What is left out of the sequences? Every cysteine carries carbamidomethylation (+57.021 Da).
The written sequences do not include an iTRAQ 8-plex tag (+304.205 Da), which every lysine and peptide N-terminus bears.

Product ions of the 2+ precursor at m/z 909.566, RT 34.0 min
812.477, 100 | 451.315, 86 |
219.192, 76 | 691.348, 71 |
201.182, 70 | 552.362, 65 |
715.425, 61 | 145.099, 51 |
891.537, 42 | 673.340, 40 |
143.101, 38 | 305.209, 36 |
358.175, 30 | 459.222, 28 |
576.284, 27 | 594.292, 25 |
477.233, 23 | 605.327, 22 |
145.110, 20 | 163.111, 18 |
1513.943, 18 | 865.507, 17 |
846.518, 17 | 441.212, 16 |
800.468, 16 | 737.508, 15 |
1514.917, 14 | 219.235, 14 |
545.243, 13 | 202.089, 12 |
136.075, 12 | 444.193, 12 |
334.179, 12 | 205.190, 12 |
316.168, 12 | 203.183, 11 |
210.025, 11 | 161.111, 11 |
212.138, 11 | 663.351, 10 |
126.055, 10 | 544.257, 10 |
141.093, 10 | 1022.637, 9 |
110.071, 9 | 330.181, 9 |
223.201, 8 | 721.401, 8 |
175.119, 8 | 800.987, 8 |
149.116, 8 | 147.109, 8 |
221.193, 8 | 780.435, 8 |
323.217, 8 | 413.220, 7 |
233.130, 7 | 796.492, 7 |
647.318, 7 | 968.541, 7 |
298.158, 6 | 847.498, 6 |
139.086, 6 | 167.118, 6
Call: KIGDMITK - 90%
Modifications: only the fixed ones; Molecular formula: C60[13C]21H144N19[15N]3O21S; Bond coverage: 5 of 7; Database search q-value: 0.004
Ion assignments: [(305.209, "intact tag"), (451.315, "y1+"), (552.362, "y2+"), (737.508, "b1+"), (796.492, "y4+"), (968.541, "y6+"), (1022.637, "b4+")]

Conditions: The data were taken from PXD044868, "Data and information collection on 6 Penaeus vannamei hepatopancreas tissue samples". Source organism: Penaeus vannamei. Proteolytic enzyme: trypsin. Data were collected on Q Exactive HF.